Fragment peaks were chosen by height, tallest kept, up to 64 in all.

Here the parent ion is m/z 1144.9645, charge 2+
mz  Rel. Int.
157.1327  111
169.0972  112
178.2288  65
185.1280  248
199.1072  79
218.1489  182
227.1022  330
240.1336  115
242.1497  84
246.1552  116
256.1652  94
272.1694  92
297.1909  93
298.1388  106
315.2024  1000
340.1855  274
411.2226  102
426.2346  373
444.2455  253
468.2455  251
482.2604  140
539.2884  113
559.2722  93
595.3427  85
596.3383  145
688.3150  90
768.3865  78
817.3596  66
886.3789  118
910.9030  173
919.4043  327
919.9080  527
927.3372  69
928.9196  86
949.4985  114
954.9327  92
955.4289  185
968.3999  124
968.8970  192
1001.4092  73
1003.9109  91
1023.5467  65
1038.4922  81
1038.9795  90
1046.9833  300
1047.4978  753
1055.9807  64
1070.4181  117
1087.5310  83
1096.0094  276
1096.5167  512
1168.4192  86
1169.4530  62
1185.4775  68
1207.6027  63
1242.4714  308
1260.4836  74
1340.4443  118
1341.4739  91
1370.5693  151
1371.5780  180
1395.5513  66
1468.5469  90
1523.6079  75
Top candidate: IAAPELQKGDS(ph)DS(ph)EEDEPAK
Est. probability: 0.99
Modified residues: phosphorylation on S11 and phosphorylation on S13 | Elemental formula: C88H143N23O44P2 | Calculated mass: 2287.9134 Da | Precursor mass error: +0.4 ppm | Cleavages seen: 11 of 19 | From protein: Papillary Renal Cell carcinoma (Translocation-associated) (Prcc, Q9EQC8) | Protein positions: 147-166 | Measured neutral mass: 2287.914 Da
Peak annotations:
m/z 315.2024: y3
m/z 426.2346: y4-H2O
m/z 340.1855: int. PEL
m/z 444.2455: y4
m/z 468.2455: int. PELQ
m/z 185.1280: b2
m/z 968.8970: y17-H3PO4^2 13C
m/z 218.1489: y2
m/z 596.3383: int. PELQK
m/z 482.2604: b5
m/z 968.3999: y17-H3PO4^2
m/z 1340.4443: y12-H3PO4
m/z 886.3789: y8-H3PO4
m/z 240.1336: int. AAP
m/z 157.1327: a2
m/z 298.1388: int. APE
m/z 411.2226: int. APEL
m/z 256.1652: b3
m/z 297.1909: y3-H2O
m/z 559.2722: y5
m/z 1003.9109: y18-H3PO4^2
m/z 1468.5469: y13-H3PO4
m/z 688.3150: y6
m/z 595.3427: b6
m/z 1001.4092: y9-H3PO4
m/z 817.3596: y7
m/z 1023.5467: b10
m/z 1207.6027: b12-H3PO4

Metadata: The sample under study is from Mus musculus. The sample: strain: C57; material: sensorimotor cortex homogenate; treatment: alpha-synuclein preformed fibrils; time: 3 months post-injection; extract: phosphopeptide enrichment (PolyMAC). For digestion, trypsin was used. MS instrument: Orbitrap Fusion Lumos | fragmentation: HCD.